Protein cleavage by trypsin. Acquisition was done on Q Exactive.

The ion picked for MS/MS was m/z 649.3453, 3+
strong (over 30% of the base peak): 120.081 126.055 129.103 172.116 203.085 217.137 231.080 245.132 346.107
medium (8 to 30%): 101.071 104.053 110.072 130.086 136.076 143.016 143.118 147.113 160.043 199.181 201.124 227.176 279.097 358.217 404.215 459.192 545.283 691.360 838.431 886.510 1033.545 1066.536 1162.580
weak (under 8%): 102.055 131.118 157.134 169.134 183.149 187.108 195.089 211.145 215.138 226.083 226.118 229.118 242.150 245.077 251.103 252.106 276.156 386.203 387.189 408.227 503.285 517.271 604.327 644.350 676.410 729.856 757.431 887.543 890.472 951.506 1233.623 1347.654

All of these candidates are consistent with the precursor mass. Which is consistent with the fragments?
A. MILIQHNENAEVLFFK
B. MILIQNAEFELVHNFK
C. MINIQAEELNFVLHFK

B - MILIQNAEFELVHNFK. Matching b and y ions: 4 for A, 12 for B and 2 for C.

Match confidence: very high
Identified fragments: a2 217.137 | y1-H2O 129.103 | b2 245.132 | Imm-F 120.081 | Imm-M 104.053 | y4 545.283 | y1 147.113 | y8 1033.545 | Imm-H 110.072 | y1-NH3 130.086 | y9 1162.580 | Imm-Q 101.071 | b3 358.217 | Imm-E 102.055 | y3 408.227 | y6 757.431 | y11 1347.654 | y12-NH3²⁺ 729.856 | y10 1233.623 | y5 644.350 | y8²⁺ 517.271